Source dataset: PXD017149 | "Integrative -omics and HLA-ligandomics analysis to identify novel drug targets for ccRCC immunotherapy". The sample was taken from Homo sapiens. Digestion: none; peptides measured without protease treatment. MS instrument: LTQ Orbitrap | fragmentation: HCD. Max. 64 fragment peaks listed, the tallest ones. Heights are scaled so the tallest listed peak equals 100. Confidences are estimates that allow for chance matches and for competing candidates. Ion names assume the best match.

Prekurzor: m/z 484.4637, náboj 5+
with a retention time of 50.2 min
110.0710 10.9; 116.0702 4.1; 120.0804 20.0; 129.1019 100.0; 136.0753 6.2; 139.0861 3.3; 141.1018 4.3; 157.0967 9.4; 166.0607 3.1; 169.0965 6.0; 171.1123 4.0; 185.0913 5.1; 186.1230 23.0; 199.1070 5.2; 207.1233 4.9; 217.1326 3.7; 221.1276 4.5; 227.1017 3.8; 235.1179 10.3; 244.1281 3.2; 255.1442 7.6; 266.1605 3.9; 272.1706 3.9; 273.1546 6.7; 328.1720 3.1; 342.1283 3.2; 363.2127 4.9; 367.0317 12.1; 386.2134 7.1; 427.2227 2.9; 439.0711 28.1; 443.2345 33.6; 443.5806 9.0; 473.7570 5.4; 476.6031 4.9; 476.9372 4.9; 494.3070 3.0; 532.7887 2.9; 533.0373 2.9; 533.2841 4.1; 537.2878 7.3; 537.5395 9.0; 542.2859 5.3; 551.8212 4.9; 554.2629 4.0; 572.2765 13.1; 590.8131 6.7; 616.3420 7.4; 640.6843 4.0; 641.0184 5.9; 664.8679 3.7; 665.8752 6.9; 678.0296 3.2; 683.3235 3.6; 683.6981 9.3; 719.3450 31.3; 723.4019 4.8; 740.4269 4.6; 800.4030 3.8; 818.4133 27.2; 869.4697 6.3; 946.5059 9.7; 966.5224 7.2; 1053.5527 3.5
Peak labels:
m/z 116.0702: y1 +P
m/z 272.1706: y2 +R
m/z 386.2134: y3 +N
m/z 443.2345: y4 +G
m/z 572.2765: y5 +E
m/z 719.3450: y6 +F
m/z 818.4133: y7 +V
m/z 946.5059: y8 +K
m/z 473.7570: y8^2
m/z 542.2859: y9^2 +H
m/z 590.8131: y10^2 +P
m/z 640.6843: y16^3
m/z 683.6981: y17^3 +E
m/z 186.1230: b2 +GK
m/z 273.1546: b3 +S
m/z 616.3420: b16^3
m/z 554.2629: y5-H2O
m/z 800.4030: y7-H2O
m/z 533.2841: y9-H2O^2
m/z 169.0965: b2-NH3
m/z 255.1442: b3-H2O
m/z 157.0967: int(SP-CO)
m/z 185.0913: int(SP)
m/z 199.1070: int(PE-CO)
m/z 207.1233: int(PH-CO)
m/z 227.1017: int(PE)
m/z 235.1179: int(PH)
m/z 266.1605: int(HK)
m/z 328.1720: int(GNR)
m/z 342.1283: int(PED)
m/z 363.2127: int(PHK)
m/z 110.0710: immonium H
m/z 120.0804: immonium F
m/z 641.0184: y16^3+i
Candidates:
- GKSPEDLERLLPHKVFEGNRP (confident, 99%)
Modifications: none | Molecular formula: C107H172N32O32 | Precursor mass error: +0.2 ppm | Protein: Glucose-6-phosphate isomerase (GPI, P06744) | Residues: 453-473 | Organism: Homo sapiens | Neutral mass: 2417.282 Da | Order taken from the database: G1-K2, D6-L11